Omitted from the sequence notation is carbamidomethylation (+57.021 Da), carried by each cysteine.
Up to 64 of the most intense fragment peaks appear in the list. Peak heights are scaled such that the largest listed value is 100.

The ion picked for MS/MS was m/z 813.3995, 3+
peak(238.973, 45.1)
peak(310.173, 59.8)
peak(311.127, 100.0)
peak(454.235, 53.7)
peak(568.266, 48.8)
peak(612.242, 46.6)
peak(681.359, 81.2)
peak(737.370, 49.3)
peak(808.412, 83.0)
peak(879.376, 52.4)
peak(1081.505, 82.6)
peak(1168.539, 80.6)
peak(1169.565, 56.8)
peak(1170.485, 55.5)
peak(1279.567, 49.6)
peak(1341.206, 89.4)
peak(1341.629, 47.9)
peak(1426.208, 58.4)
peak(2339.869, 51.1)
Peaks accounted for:
310.173: y2
737.370: y6
808.412: y7
1081.505: y10
1168.539: y11
1279.567: y12-NH3
568.266: int PAGLDN
Best match: AAPAGLDNIFTAQSGSEANELAYK (prob. 60%); none of these (prob. 40%)
Precursor neutral mass: 2437.177 Da

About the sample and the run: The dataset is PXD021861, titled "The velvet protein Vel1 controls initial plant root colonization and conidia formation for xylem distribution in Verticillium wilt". Sample species: Verticillium dahliae JR2. The study characterises the four velvet proteins of the plant-pathogenic fungus Verticillium dahliae (Vel1, Vel2, Vel3, Vos1) in development, secondary metabolism and tomato infection. For the proteomics part, GFP-tagged velvet proteins were affinity-purified from vegetative mycelium with GFP-Trap beads and compared with free GFP and wild-type controls to find interaction partners. Experimental condition: strain: JR2; material: mycelium; medium: potato dextrose medium; time: 72 h growth; extract: GFP-Trap affinity pull-down. Proteolysis was carried out with trypsin. The data come from Q Exactive HF. The software merged each recognised isotope cluster into one peak at charge 1.